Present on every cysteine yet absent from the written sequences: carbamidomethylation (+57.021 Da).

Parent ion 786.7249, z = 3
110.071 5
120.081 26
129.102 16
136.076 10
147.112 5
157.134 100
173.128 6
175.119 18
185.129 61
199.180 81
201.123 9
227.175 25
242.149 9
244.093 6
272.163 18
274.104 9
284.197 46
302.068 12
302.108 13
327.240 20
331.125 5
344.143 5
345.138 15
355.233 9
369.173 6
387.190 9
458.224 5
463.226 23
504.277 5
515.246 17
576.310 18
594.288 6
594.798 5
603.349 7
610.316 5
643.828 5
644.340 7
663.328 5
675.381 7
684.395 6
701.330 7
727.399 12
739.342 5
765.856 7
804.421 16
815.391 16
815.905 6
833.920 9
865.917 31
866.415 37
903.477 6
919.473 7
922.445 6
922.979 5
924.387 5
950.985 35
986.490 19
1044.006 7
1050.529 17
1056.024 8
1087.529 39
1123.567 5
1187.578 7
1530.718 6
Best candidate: ALSDAGLTVEDVHM(ox)VEVIGSGSR
Assignment confidence: 99%
Calculated mass: 2357.1533 Da
Explained intensity: 62%
Cleavages seen: 18 of 22
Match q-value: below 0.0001
Order not fixed by the main ion series: A1-L2, G19-S22
Peak identities: 175.119 (y1), 463.226 (y5), 576.310 (y6), 675.381 (y7), 804.421 (y8), 903.477 (y9), 1050.529 (y10), 1187.578 (y11), 594.288 (y11(2+)), 643.828 (y12(2+)), 701.330 (y13(2+)), 1530.718 (y14), 765.856 (y14(2+)), 815.391 (y15(2+)), 865.917 (y16(2+)), 950.985 (y18(2+)), 986.490 (y19(2+)), 1044.006 (y20(2+)), 1087.529 (y21(2+)), 185.129 (b2), 272.163 (b3), 387.190 (b4), 458.224 (b5), 515.246 (b6), 833.920 (y16-64(2+)), 369.173 (b4-18), 610.316 (b7-18), 157.134 (a2), 173.128 (internal LS-28), 201.123 (internal LS), 242.149 (internal AGL), 244.093 (internal DAG), 274.104 (internal SDA), 331.125 (internal SDAG), 344.143 (internal VED), 110.071 (immonium H), 866.415 (y16(2+) iso1)

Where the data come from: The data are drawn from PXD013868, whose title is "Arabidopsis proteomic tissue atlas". Biological source: Arabidopsis thaliana. The sample: strain: Columbia-0; genotype: wild type. Digested with trypsin. How were the spectra acquired? On Q Exactive HF, using HCD.